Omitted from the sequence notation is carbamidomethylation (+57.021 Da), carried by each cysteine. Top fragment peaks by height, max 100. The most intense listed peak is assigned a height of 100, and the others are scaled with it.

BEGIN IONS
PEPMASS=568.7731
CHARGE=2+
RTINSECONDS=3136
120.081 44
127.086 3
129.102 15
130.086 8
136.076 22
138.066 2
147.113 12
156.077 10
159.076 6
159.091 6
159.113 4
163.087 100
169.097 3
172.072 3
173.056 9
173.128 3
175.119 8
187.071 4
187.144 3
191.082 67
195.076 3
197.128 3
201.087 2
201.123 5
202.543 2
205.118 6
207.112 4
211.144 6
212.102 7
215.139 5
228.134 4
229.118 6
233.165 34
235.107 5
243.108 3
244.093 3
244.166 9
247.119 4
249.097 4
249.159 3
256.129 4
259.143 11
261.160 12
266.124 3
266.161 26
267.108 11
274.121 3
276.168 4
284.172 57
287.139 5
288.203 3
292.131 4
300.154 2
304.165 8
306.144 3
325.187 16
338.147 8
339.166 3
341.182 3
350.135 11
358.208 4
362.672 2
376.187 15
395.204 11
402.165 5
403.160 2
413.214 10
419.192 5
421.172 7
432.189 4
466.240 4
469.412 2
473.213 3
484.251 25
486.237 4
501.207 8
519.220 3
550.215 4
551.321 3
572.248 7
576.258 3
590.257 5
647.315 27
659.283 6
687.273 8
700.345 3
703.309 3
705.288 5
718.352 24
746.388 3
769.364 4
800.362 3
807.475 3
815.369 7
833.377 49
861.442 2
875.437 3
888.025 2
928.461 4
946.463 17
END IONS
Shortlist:
* [+43.0058]-FLDAYAEHK - 0.99
Precursor error: +1.6 ppm; Matched intensity: 66%; Cleavages seen: 8 of 8; Protein: Lysosomal acid glucosylceramidase (GBA1, P04062); Position in protein: 255-263; Species: Homo sapiens; Neutral mass: 1135.532 Da; Order taken from the database: none
Fragment matches:
y1+: 147.113
y2+: 284.172
y3+: 413.214
y4+: 484.251
y5+: 647.315
y6+: 718.352
y7+: 833.377
y8+: 946.463
b1+: 191.082
b2+: 304.165
b3+: 419.192
y1-H2O+: 129.102
y1-NH3+: 130.086
y2-H2O+: 266.161
y3-H2O+: 395.204
y4-H2O+: 466.240
y6-H2O+: 700.345
y7-H2O+: 815.369
a1+: 163.087
a2+: 276.168
internal DA-CO: 159.076
internal DA: 187.071
internal AE: 201.087
internal LD-CO: 201.123
internal AY-CO: 207.112
internal LD: 229.118
internal AY: 235.107
internal EH-H2O: 249.097
internal EH: 267.108
internal LDA: 300.154
internal AYA: 306.144
internal AEH: 338.147
internal DAY: 350.135
internal DAYA: 421.172
internal YAEH: 501.207
Imm-F: 120.081
Imm-Y: 136.076

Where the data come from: Sample species: Homo sapiens. Experimental condition: clinical group: histologically normal; time: adult; material: monocytes; extract: basic reversed-phase peptide fractionation; method: basic reversed-phase fractionation, LTQ Orbitrap Elite; fraction: 09. For digestion, trypsin was used. Fragmentation type: HCD.